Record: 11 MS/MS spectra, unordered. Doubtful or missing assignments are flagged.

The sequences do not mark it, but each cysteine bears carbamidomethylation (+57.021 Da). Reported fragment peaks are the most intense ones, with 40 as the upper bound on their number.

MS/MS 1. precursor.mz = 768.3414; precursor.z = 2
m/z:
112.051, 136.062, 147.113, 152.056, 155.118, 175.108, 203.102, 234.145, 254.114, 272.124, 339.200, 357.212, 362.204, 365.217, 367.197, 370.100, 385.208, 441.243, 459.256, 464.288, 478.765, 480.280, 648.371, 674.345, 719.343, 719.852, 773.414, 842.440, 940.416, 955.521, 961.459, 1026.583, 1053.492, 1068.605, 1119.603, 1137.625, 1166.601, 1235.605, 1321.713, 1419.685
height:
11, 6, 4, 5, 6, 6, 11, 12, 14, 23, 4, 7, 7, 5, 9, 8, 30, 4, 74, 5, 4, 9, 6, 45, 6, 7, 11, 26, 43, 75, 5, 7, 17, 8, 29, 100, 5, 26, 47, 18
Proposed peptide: TTS[Phospho]ILS[Phospho]VNTPGASK [95%]
Modifications: phosphorylation on S3 and phosphorylation on S6
Calculated monoisotopic mass: 1534.6681 Da
Bond coverage: 10 of 13
Peak assignments: {"y1": 147.113, "y2": 234.145, "y4": 362.204, "y5": 459.256, "y7": 674.345, "y8": 773.414, "y9": 940.416, "y10": 1053.492, "y11": 1166.601, "b2": 203.102, "b3": 370.100, "y5-H2O": 441.243, "y9-H3PO4": 842.440, "y10-H3PO4": 955.521, "y11-H3PO4": 1068.605, "y12-H3PO4": 1235.605, "b3-H3PO4": 272.124, "b4-H3PO4": 385.208, "a2": 175.108, "prec-H3PO4++": 719.343}

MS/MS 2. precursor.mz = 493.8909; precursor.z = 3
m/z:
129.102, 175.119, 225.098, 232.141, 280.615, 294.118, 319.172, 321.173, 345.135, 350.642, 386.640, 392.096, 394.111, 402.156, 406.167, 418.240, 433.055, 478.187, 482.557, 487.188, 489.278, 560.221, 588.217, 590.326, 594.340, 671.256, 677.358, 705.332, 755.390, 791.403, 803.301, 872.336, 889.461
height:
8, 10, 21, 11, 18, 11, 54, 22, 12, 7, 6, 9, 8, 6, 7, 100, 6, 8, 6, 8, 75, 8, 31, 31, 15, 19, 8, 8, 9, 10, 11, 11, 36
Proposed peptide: SHS[Phospho]PVTGGSTAVSGR [98%]
Modifications: phosphorylation on S3
Calculated monoisotopic mass: 1478.6515 Da
Bond coverage: 11 of 14
Peak assignments: {"y1": 175.119, "y2": 232.141, "y3": 319.172, "y4": 418.240, "y5": 489.278, "y6": 590.326, "y7": 677.358, "y9": 791.403, "b2": 225.098, "b3": 392.096, "b5": 588.217, "b6++": 345.135, "b8": 803.301, "b8++": 402.156, "b3-H3PO4": 294.118, "b6-H2O": 671.256, "b8-H3PO4": 705.332, "b9-H2O": 872.336, "b10-H2O++": 487.188, "a5": 560.221}

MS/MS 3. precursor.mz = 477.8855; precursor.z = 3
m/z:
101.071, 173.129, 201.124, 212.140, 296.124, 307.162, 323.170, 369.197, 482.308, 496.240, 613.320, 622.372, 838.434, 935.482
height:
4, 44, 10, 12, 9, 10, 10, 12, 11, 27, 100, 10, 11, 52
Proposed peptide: SLS[Phospho]EPPQPFGHR [45%]; else S[Phospho]LSEPPQPFGHR [45%]
Peak assignments, taking the likeliest candidate: {"y3": 369.197, "y5": 613.320, "y5++": 307.162, "y7": 838.434, "y8": 935.482, "b2": 201.124, "b5-H3PO4": 496.240, "a2": 173.129, "internal PPQ": 323.170, "immonium Q": 101.071}

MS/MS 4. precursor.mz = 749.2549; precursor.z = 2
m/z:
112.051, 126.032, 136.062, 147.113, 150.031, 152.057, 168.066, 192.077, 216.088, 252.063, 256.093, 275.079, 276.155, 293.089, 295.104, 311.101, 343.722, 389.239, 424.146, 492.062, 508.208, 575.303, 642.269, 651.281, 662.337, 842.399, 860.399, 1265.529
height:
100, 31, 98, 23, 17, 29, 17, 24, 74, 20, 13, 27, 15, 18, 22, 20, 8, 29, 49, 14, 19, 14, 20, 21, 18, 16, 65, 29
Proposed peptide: EGS[Phospho]GEES[Phospho]SGELEK [95%]
Modifications: phosphorylation on S3 and phosphorylation on S7
Calculated monoisotopic mass: 1496.4957 Da
Bond coverage: 5 of 12
Peak assignments: {"y1": 147.113, "y2": 276.155, "y3": 389.239, "y5": 575.303, "y6": 662.337, "y8-H3PO4": 860.399, "b3-H3PO4": 256.093}

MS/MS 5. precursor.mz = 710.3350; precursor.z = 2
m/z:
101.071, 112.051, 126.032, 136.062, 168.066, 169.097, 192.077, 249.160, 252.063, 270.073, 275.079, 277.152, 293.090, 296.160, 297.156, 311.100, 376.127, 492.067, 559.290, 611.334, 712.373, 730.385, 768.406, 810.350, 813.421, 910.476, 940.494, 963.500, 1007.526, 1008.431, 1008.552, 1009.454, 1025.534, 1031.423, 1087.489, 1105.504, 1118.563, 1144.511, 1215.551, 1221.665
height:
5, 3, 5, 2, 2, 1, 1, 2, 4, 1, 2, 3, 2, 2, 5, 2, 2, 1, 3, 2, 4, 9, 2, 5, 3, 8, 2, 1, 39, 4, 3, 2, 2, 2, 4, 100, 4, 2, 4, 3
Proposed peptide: VSQPPT[Phospho]PSGSLNR [45%]; else VSQPPTPSGS[Phospho]LNR [30%]; else VSQPPTPS[Phospho]GSLNR [15%]
Peak assignments, taking the likeliest candidate: {"y7": 730.385, "y9": 1008.431, "y10": 1105.504, "y7-H2O": 712.373, "y8-H3PO4": 813.421, "y9-H3PO4": 910.476, "y10-H3PO4": 1007.526, "y10-H2O": 1087.489, "y11-H2O": 1215.551, "b2-H2O": 169.097, "b3-H2O": 297.156, "internal PPT[Phospho]": 376.127, "immonium Q": 101.071}

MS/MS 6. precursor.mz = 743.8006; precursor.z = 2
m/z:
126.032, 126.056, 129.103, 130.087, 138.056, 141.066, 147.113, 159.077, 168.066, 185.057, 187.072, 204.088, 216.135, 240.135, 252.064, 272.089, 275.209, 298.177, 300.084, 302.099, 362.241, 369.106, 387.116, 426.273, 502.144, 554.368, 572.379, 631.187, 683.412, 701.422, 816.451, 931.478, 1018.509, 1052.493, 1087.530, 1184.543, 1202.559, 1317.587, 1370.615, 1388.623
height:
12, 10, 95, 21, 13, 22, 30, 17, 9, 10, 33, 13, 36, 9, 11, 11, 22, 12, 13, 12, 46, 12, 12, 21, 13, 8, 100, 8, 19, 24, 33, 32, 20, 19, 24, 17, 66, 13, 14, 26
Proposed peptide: ADDS[Phospho]SDDEPLSKK [95%]
Modifications: phosphorylation on S4
Calculated monoisotopic mass: 1485.5872 Da
Bond coverage: 10 of 12
Peak assignments: {"y1": 147.113, "y2": 275.209, "y3": 362.241, "y5": 572.379, "y6": 701.422, "y7": 816.451, "y8": 931.478, "y9": 1018.509, "b2": 187.072, "b3": 302.099, "y1-H2O": 129.103, "y1-NH3": 130.087, "y5-H2O": 554.368, "y6-H2O": 683.412, "y10-H3PO4": 1087.530, "y11-H3PO4": 1202.559, "y12-H3PO4": 1317.587, "a2": 159.077, "internal SK": 216.135, "internal PLS": 298.177, "internal PLSK": 426.273}

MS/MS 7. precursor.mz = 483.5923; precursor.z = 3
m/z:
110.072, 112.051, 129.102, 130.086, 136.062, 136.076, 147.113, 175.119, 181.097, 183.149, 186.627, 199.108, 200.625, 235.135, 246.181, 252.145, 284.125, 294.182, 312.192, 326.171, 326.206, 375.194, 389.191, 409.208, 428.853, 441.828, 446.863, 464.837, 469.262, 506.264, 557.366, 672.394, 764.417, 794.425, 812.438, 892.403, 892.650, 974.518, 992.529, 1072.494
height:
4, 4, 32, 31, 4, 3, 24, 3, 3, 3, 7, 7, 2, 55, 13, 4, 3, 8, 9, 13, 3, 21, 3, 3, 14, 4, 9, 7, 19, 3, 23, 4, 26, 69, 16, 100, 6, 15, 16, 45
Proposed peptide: RRSS[Phospho]PIDPTIVK [95%]; else RRS[Phospho]SPIDPTIVK [5%]
Modifications: phosphorylation on S4
Calculated monoisotopic mass: 1447.7548 Da
Bond coverage: 6 of 11
Peak assignments, taking the likeliest candidate: {"y1": 147.113, "y2": 246.181, "y5": 557.366, "y6": 672.394, "b3++": 200.625, "b4++": 284.125, "b6++": 389.191, "b7": 892.403, "y1-H2O": 129.102, "y1-NH3": 130.086, "b4-H3PO4": 469.262, "b4-H3PO4++": 235.135, "b7-H3PO4": 794.425, "b9-H3PO4": 992.529, "b9-H2O": 1072.494, "internal PT-H2O": 181.097, "internal PT": 199.108, "internal PTI-H2O": 294.182, "internal PTI": 312.192, "internal PID": 326.171}

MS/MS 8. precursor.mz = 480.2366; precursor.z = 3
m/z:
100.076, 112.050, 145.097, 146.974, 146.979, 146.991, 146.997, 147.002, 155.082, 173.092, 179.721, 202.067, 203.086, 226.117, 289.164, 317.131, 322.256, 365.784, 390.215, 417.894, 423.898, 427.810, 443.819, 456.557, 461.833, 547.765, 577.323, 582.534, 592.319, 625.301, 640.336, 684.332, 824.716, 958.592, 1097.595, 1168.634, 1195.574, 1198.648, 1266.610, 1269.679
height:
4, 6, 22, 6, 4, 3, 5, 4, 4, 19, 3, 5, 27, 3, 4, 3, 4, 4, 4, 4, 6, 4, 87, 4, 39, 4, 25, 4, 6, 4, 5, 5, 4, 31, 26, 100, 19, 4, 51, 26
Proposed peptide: ATATRPPS[Phospho]PPHAR [90%]
Modifications: phosphorylation on S8
Calculated monoisotopic mass: 1437.6878 Da
Bond coverage: 5 of 12
Peak assignments: {"y5": 577.323, "y5++": 289.164, "y9++": 547.765, "y10": 1195.574, "y11": 1266.610, "y12++": 684.332, "y12+++": 456.557, "b2": 173.092, "y10-H3PO4": 1097.595, "y11-H3PO4": 1168.634, "y11-NH3++": 625.301, "y12-H3PO4": 1269.679, "b2-H2O": 155.082, "b3-H2O": 226.117, "a2": 145.097}

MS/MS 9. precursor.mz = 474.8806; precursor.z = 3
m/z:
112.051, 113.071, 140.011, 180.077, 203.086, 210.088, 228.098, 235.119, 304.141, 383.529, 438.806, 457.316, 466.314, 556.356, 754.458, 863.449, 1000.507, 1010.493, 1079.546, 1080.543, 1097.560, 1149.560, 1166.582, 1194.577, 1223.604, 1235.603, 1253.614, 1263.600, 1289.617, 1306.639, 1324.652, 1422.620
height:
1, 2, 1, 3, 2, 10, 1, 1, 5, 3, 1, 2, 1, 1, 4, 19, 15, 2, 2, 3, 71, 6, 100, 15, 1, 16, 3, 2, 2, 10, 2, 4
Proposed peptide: ASS[Phospho]PHNFSSRPR [70%]; else AS[Phospho]SPHNFSSRPR [15%]
Peak assignments, taking the likeliest candidate: {"y7": 863.449, "y8": 1000.507, "y9": 1097.560, "y9-H2O": 1079.546, "y9-NH3": 1080.543, "y10-H3PO4": 1166.582, "y11-H3PO4": 1253.614, "b3-H3PO4": 228.098, "prec": 1422.620, "internal PH": 235.119}

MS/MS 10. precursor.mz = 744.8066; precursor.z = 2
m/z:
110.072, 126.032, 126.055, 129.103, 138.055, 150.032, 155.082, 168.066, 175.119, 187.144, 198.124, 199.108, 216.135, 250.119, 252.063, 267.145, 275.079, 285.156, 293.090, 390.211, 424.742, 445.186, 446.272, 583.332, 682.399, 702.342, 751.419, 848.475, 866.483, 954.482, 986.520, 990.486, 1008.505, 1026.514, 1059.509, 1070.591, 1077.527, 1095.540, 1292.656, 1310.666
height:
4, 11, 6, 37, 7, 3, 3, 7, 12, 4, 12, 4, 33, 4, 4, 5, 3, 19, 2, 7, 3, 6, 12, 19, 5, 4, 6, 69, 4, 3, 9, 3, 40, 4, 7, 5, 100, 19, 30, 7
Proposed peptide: S[Phospho]KSCPS[Phospho]VHGTLR [60%]; else SKS[Phospho]CPS[Phospho]VHGTLR [40%]
Peak assignments, taking the likeliest candidate: {"y1": 175.119, "y4": 446.272, "y5": 583.332, "y6": 682.399, "y7-H3PO4": 751.419, "y8-H3PO4": 848.475, "y8-H3PO4++": 424.742, "y9-H3PO4": 1008.505, "y10-H3PO4": 1095.540, "b2-H3PO4": 198.124, "b3-H3PO4": 285.156, "b4-H3PO4": 445.186, "internal KS": 216.135, "immonium H": 110.072}

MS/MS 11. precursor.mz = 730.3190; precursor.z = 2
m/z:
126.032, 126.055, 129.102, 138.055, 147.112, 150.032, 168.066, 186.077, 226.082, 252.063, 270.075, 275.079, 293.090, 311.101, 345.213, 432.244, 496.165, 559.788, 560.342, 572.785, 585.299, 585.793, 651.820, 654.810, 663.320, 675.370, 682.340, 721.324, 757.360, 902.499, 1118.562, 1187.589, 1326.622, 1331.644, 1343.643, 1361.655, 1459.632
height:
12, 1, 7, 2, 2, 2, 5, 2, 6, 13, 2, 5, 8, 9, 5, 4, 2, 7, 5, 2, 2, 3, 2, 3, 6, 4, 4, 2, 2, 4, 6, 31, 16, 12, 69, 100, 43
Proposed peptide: S[Phospho]SSTDNLDKSPTK [50%]; else SSS[Phospho]TDNLDKSPTK [25%]; else SS[Phospho]STDNLDKSPTK [20%]
Peak assignments, taking the likeliest candidate: {"y1": 147.112, "y3": 345.213, "y4": 432.244, "y5": 560.342, "y6": 675.370, "y8": 902.499, "y10": 1118.562, "y10++": 559.788, "y1-H2O": 129.102, "y11-H2O": 1187.589, "prec-H2O++": 721.324, "prec": 1459.632}

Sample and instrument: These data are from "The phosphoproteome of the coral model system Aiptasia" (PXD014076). The sample material stems from Exaiptasia diaphana. Proteins were proteolysed with trypsin. Processing: isotope clusters collapsed and converted to charge 1; other peaks left as measured.